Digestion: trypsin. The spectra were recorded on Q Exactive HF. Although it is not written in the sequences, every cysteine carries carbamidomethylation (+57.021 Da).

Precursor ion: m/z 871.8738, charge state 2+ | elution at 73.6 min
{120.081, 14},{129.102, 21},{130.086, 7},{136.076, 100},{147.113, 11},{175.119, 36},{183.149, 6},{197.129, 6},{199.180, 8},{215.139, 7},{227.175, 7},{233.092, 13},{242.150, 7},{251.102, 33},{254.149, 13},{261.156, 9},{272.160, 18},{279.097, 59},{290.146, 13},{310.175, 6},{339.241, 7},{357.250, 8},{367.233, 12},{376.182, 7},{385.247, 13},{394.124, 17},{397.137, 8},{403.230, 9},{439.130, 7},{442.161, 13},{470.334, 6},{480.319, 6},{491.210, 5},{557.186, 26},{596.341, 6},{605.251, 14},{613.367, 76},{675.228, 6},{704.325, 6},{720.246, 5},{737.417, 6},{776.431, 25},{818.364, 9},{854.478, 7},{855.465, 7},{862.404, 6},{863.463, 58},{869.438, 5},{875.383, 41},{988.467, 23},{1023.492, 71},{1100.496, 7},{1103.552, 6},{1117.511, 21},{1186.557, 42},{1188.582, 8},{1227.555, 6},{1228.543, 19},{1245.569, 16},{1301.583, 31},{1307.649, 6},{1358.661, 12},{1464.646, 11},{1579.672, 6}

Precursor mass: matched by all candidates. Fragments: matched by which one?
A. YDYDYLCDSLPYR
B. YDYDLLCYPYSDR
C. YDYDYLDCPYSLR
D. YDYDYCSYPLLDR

Best fit: D
b and y ions matched in the spectrum: 10 for A, 9 for B, 10 for C and 15 for D.

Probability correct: 0.99
Fragment assignments:
175.119 y(1)
290.146 y(2)
403.230 y(3)
613.367 y(5)
776.431 y(6)
863.463 y(7)
1023.492 y(8)
1186.557 y(9)
1301.583 y(10)
1464.646 y(11)
1579.672 y(12)
279.097 b(2)
442.161 b(3)
557.186 b(4)
720.246 b(5)
596.341 y(5)-NH3
251.102 a(2)
199.180 int LL-CO
227.175 int LL
394.124 int DYD
439.130 int DYC
136.076 imm. Y